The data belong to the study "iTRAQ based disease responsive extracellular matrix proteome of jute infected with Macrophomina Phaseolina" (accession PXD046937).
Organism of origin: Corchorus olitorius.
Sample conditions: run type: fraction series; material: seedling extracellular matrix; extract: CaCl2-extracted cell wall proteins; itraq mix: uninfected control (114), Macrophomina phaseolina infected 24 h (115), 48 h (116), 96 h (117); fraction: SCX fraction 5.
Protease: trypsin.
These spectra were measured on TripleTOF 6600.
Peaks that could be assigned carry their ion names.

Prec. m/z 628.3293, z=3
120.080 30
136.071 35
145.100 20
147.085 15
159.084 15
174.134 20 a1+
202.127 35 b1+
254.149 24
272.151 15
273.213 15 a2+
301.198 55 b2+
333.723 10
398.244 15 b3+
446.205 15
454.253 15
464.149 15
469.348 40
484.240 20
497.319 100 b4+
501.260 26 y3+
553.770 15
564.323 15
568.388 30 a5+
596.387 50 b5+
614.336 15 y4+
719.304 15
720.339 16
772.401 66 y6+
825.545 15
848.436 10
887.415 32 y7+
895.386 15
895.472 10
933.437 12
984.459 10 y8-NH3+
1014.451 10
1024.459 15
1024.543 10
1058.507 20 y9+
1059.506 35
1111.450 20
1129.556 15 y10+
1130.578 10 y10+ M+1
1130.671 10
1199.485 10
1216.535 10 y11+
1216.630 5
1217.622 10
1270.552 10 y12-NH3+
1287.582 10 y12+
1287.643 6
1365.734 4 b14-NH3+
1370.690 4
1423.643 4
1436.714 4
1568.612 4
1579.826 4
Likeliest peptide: [iTRAQ4plex]-GVPVVASAGNDGTIYYR
Probability: 99%
PTMs: an iTRAQ 4-plex tag on the N-terminus; Formula: C81[13C]3H131N22[15N]O26; Monoisotopic mass: 1881.9707 Da; Explained intensity: 50%; Bond coverage: 12 of 16; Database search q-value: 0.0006; Measured neutral mass: 1881.966 Da; Order not fixed by the main ion series: G9-N10, G12-T13, Y15-R17